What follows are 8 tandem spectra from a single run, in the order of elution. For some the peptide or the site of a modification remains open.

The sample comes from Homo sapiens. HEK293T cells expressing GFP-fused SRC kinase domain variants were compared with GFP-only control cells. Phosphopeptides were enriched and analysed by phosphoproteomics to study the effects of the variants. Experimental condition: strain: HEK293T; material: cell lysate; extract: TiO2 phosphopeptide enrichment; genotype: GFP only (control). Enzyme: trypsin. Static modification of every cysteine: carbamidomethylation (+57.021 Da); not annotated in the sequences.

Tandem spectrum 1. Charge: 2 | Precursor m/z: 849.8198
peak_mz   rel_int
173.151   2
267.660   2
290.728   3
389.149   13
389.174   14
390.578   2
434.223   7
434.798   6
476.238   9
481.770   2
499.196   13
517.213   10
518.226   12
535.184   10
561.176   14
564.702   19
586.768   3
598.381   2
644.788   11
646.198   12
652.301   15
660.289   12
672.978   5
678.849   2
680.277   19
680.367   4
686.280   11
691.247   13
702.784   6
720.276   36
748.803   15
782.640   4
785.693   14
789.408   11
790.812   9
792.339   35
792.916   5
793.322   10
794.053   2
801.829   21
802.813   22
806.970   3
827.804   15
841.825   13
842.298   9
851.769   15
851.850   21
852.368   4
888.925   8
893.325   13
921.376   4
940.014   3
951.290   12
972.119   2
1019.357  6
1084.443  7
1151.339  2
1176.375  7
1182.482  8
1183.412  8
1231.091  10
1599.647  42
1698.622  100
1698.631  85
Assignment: MEQQYES(ph)SSDGTEK (tentative); MEQQYESS(ph)SDGTEK (doubtful); MEQQYESSS(ph)DGTEK (doubtful)
The peaks do not settle the modification site.
Species: Homo sapiens
Labelled peaks (top candidate):
| m/z | ion |
|---|---|
| 434.223 | y4 |
| 1019.357 | y9 |
| 389.149 | b3 |
| 517.213 | b4 |
| 680.277 | b5 |
| 792.339 | y8-98 |
| 921.376 | y9-98 |
| 1084.443 | y10-98 |
| 499.196 | b4-18 |
| 1698.622 | parent |

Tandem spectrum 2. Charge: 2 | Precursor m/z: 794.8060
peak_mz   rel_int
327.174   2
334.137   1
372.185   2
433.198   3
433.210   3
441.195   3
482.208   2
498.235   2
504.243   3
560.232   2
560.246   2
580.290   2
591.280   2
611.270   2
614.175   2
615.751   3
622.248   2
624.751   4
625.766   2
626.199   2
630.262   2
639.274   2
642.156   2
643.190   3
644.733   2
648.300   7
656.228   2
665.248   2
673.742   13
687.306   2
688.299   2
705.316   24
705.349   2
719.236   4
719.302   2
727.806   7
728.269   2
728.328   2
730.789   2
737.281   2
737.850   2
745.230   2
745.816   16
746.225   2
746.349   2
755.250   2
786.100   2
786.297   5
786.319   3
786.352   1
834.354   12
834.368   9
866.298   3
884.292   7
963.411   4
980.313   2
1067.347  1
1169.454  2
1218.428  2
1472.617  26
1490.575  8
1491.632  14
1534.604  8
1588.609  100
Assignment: ELES(ph)SEEGGSAEER (leaning); ELESS(ph)EEGGSAEER (doubtful)
The peaks do not settle the modification site.
Species: Homo sapiens
Labelled peaks (top candidate):
| m/z | ion |
|---|---|
| 433.210 | y3 |
| 504.243 | y4 |
| 591.280 | y5 |
| 648.300 | y6 |
| 705.316 | y7 |
| 834.354 | y8 |
| 963.411 | y9 |
| 482.208 | y9(2+) |
| 673.742 | y12(2+) |
| 626.199 | b5 |
| 755.250 | b6 |
| 884.292 | b7 |
| 687.306 | y7-18 |
| 688.299 | y7-17 |
| 560.232 | y11-98(2+) |
| 624.751 | y12-98(2+) |
| 441.195 | b4-98 |
| 786.319 | b7-98 |
| 866.298 | b7-18 |
| 980.313 | b9-18 |
| 1067.347 | b10-18 |
| 745.816 | parent-98(2+) |
| 786.297 | parent-17(2+) |
| 1588.609 | parent |

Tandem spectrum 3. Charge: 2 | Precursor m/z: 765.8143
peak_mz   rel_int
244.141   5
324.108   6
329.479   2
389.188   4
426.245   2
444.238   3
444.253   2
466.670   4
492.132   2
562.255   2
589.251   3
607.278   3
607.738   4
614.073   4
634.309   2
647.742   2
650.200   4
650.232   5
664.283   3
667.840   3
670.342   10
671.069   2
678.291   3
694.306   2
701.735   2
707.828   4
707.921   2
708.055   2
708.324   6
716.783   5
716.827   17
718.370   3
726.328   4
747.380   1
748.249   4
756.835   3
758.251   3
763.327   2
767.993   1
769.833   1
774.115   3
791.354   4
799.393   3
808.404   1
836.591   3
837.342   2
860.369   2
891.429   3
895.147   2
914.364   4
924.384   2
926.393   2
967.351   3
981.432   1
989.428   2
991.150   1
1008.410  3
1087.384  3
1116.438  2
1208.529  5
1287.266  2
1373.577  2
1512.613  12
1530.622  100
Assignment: RS(ph)PSVSS(ph)PEPAEK (leaning); RSPS(ph)VSS(ph)PEPAEK (doubtful)
The peaks do not settle the modification site.
Species: Homo sapiens
Labelled peaks (top candidate):
| m/z | ion |
|---|---|
| 444.238 | y4 |
| 670.342 | y6 |
| 837.342 | y7 |
| 924.384 | y8 |
| 324.108 | b2 |
| 1087.384 | b9 |
| 589.251 | b5-18 |
| 763.327 | b7-98 |
| 860.369 | b8-98 |
| 716.827 | parent-98(2+) |
| 1530.622 | parent |

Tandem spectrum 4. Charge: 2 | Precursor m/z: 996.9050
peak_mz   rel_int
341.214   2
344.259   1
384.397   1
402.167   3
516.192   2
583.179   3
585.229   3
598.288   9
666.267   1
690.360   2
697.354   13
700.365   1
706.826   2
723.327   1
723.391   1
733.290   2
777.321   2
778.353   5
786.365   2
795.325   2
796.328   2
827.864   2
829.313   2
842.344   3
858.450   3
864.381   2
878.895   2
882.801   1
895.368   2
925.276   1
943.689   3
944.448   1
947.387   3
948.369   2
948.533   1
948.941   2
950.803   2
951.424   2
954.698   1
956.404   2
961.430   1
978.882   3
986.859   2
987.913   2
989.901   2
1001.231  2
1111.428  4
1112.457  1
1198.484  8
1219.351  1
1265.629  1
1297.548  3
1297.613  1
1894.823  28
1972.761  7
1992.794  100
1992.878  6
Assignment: ASNET(ph)LVSCSSSGSDQQR (fairly confident)
Mass error: +3.1 ppm
Intensity explained: 57%
Bond coverage: 7 of 17
Species: Homo sapiens
Labelled peaks:
| m/z | ion |
|---|---|
| 864.381 | y8 |
| 951.424 | y9 |
| 1111.428 | y10 |
| 1198.484 | y11 |
| 1297.548 | y12 |
| 796.328 | y14(2+) |
| 402.167 | b4 |
| 583.179 | b5 |
| 795.325 | b7 |
| 598.288 | b6-98 |
| 697.354 | b7-98 |
| 777.321 | b7-18 |
| 987.913 | parent-18(2+) |
| 1992.794 | parent |

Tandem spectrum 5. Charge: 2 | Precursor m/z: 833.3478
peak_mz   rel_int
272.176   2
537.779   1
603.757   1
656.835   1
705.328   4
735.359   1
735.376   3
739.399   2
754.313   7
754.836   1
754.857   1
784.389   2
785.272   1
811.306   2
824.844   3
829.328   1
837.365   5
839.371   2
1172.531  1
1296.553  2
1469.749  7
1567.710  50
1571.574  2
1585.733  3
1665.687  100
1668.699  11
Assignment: SAPAS(ph)PTHPGLMS(ph)PR (fairly confident)
Mass error: +1.6 ppm
Intensity explained: 60%
Bond coverage: 4 of 14
Species: Homo sapiens
Labelled peaks:
| m/z | ion |
|---|---|
| 272.176 | y2 |
| 837.365 | y7 |
| 1172.531 | y10 |
| 754.313 | y13(2+) |
| 829.328 | b8 |
| 739.399 | y7-98 |
| 537.779 | y10-98(2+) |
| 705.328 | y13-98(2+) |
| 811.306 | b8-18 |
| 1296.553 | b13-98 |
| 824.844 | parent-17(2+) |
| 1665.687 | parent |

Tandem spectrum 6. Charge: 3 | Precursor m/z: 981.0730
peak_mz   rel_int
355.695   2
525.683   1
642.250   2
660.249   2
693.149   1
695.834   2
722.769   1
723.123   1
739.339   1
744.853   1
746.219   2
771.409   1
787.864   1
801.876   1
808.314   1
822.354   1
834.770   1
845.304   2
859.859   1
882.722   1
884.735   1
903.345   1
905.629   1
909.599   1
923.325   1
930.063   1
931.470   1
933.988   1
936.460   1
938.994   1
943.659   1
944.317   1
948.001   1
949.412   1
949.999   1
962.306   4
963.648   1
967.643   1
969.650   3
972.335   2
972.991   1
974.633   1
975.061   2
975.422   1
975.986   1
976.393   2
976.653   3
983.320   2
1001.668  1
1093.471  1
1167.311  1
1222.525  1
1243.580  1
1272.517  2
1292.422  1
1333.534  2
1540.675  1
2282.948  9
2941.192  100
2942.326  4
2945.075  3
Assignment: EGDVEEPTDDS(ph)LPTTGDAGGREPMEEK (tentative); EGDVEEPT(ph)DDSLPTTGDAGGREPMEEK (doubtful)
The peaks do not settle the modification site.
Labelled peaks (top candidate):
| m/z | ion |
|---|---|
| 739.339 | y14(2+) |
| 787.864 | y15(2+) |
| 1093.471 | y20(2+) |
| 2282.948 | y21 |
| 1333.534 | b25(2+) |
| 975.061 | parent-18(3+) |
| 2941.192 | parent |

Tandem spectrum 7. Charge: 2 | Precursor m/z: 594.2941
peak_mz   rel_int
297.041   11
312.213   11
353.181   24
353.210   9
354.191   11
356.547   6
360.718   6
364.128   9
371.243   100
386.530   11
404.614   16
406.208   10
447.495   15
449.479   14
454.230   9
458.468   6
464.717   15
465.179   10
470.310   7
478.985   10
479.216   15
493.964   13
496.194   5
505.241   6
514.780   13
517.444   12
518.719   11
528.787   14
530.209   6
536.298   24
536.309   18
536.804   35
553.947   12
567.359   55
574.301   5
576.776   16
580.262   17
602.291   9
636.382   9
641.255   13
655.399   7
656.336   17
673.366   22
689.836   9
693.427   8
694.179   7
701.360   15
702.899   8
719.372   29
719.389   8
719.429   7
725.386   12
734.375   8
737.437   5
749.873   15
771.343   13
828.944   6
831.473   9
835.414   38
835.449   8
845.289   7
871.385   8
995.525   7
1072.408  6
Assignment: (pyro)-QIQTS(ph)PVPVR (confident)
Mass error: -0.9 ppm
Intensity explained: 33%
Bond coverage: 5 of 9
Species: Homo sapiens
Labelled peaks:
| m/z | ion |
|---|---|
| 371.243 | y3 |
| 470.310 | y4 |
| 567.359 | y5 |
| 835.414 | y7 |
| 353.181 | b3 |
| 454.230 | b4 |
| 636.382 | y6-98 |
| 737.437 | y7-98 |
| 719.372 | b7-98 |
| 364.128 | S(ph)PV internal |
| 465.179 | TS(ph)PV internal |

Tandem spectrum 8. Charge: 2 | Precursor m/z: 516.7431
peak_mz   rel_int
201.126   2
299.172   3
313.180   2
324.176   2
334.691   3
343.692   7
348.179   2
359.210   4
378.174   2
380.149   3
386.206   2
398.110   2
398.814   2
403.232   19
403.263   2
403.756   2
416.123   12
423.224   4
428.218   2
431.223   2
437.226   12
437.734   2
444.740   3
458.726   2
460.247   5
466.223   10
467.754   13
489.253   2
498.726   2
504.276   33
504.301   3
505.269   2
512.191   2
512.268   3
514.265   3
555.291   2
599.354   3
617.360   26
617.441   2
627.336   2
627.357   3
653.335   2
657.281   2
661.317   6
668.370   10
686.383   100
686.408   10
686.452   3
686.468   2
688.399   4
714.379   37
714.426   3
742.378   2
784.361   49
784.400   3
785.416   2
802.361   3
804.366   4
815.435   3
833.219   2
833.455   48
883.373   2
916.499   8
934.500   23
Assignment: TFS(ph)LTEVR (confident)
Mass error: +2.7 ppm
Intensity explained: 61%
Bond coverage: 5 of 7
Species: Homo sapiens
Labelled peaks:
| m/z | ion |
|---|---|
| 403.232 | y3 |
| 504.276 | y4 |
| 617.360 | y5 |
| 784.361 | y6 |
| 466.223 | y7(2+) |
| 416.123 | b3 |
| 386.206 | y3-17 |
| 599.354 | y5-18 |
| 686.383 | y6-98 |
| 343.692 | y6-98(2+) |
| 833.455 | y7-98 |
| 398.110 | b3-18 |
| 431.223 | b4-98 |
| 661.317 | b6-98 |
| 467.754 | parent-98(2+) |